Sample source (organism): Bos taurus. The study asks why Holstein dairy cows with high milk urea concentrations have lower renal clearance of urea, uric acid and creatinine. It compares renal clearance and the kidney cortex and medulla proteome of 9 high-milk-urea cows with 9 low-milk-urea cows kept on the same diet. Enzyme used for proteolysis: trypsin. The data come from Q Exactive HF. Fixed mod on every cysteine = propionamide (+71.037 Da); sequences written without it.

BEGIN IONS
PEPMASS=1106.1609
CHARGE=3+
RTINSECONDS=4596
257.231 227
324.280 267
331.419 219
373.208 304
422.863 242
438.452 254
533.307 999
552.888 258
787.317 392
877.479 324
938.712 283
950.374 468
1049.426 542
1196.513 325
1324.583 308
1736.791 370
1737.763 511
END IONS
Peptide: GNHYWEYVFQQQPSQEDCEGSSLPAAFK
How sure: good
Monoisotopic mass: 3315.4567 Da; Matched intensity: 51%; Bonds covered: 7 of 27; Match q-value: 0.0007; Precursor neutral mass: 3315.461 Da
Ions assigned: 533.307 -> y5 | 787.317 -> b6 | 877.479 -> y9 | 950.374 -> b7 | 1196.513 -> b9 | 1324.583 -> b10 | 1736.791 -> y16